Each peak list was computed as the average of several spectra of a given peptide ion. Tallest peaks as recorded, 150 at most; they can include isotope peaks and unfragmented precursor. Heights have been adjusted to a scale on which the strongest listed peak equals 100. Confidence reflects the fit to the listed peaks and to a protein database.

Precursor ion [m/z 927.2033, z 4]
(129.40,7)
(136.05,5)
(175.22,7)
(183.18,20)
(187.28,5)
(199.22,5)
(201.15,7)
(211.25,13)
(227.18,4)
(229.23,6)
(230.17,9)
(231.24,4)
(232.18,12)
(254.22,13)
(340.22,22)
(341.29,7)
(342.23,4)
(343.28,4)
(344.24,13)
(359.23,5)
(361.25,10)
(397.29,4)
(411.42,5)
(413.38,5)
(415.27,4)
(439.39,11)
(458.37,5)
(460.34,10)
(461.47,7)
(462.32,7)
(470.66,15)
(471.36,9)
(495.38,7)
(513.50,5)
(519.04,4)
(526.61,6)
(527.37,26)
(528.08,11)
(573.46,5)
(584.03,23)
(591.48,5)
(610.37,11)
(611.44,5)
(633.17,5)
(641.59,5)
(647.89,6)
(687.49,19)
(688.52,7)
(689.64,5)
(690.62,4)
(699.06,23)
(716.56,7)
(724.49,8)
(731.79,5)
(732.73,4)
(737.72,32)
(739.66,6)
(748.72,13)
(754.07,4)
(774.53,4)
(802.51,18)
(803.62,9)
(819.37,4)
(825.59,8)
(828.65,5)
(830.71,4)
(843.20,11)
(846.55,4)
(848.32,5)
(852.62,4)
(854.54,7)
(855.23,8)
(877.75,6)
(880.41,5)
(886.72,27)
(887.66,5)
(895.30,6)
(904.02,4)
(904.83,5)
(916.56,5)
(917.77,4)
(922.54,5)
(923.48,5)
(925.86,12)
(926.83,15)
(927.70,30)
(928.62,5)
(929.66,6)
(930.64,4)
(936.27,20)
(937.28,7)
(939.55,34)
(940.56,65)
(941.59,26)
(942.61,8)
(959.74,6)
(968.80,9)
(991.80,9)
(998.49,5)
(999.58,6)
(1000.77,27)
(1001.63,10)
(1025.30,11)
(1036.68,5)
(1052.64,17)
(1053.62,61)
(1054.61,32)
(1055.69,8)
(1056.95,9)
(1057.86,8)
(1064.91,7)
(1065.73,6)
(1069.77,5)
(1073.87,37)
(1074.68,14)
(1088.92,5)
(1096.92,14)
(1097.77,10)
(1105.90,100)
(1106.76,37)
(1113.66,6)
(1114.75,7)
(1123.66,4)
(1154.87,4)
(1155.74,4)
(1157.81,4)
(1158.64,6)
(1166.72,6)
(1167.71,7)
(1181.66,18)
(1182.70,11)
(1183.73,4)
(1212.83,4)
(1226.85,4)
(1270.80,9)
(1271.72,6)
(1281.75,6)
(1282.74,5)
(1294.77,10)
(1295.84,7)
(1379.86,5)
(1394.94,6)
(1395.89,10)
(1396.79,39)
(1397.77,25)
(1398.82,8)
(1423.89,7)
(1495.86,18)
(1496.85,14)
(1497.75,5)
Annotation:
* 175.22 = y1
* 232.18 = y2
* 254.22 = b2
* 344.24 = y3-NH3 or y6++
* 361.25 = y3
* 460.34 = y4
* 495.38 = b5
* 573.46 = y5
* 584.03 = b11++
* 610.37 = b6
* 611.44 = b6 13C
* 687.49 = y6
* 688.52 = y6 13C
* 699.06 = b13++
* 724.49 = b7
* 737.72 = y19+++
* 748.72 = b14++
* 802.51 = y7
* 803.62 = y7 13C
* 825.59 = b8
* 939.55 = y8
* 940.56 = b9
* 941.59 = b9 13C
* 1052.64 = y9
* 1053.62 = b10
* 1054.61 = b10 13C
* 1105.90 = y19++
* 1166.72 = b11
* 1181.66 = y10
* 1182.70 = y10 13C
* 1270.80 = y22++
* 1281.75 = b12
* 1282.74 = b12 13C
* 1294.77 = y11
* 1295.84 = y11 13C
* 1396.79 = b13
* 1397.77 = b13 13C
* 1423.89 = y12
* 1495.86 = b14
* 1496.85 = b14 13C
Candidate sequences:
1. RPGAIDNTDLIDDVPLEVSN[+0.9840]M[+15.9949]EIEIHDNLVEGR (99%)
Intensity explained: 46%
Order taken from the database: R1-P2, G3-I5, P15-M21

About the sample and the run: The origin of the sample is Zea mays. Fragmentation was done with HCD. Fragment m/z values are accurate only to about 0.5.